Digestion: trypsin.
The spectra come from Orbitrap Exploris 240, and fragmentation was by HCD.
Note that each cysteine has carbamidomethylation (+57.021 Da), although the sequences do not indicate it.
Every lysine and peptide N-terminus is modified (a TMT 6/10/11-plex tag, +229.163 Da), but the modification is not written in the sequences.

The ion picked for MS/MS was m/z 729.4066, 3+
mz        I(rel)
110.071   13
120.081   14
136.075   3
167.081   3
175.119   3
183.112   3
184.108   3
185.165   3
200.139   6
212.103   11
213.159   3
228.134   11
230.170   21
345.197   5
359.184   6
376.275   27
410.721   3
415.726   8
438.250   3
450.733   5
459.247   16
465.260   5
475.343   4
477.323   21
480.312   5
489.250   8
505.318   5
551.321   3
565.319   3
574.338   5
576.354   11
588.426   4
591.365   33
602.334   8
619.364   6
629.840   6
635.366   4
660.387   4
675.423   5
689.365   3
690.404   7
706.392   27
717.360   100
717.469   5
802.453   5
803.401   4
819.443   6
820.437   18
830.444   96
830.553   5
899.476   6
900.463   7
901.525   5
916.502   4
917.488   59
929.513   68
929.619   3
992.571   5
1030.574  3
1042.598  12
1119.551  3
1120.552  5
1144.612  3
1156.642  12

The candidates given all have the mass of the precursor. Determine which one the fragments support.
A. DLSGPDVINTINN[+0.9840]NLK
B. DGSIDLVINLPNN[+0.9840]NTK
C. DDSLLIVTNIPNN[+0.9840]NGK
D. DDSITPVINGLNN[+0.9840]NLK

B, which is DGSIDLVINLPNN[+0.9840]NTK. Matches (b and y ions) = 3 for A, 18 for B, 2 for C and 2 for D.

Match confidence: very high, 98%
Fragment annotation: b5 (717.360) | b6 (830.444) | b7 (929.513) | y6 (917.488) | y3 (591.365) | y4 (706.392) | y1 (376.275) | cleaved tag (230.170) | y2 (477.323) | y5 (820.437) | y6(2+) (459.247) | b9 (1156.642) | b8 (1042.598) | int IN (228.134) | int PN (212.103) | b3 (489.250) | b4 (602.334) | y6-NH3 (900.463) | y6-H2O (899.476) | int IN-CO (200.139) | y3-NH3 (574.338) | b1 (345.197) | y6-NH3(2+) (450.733) | a6 (802.453) | y5-NH3 (803.401) | int LV-CO (185.165) | int LV (213.159) | int PN-CO (184.108) | y8 (1144.612) | y7 (1030.574) | y5(2+) (410.721) | y4-NH3 (689.365)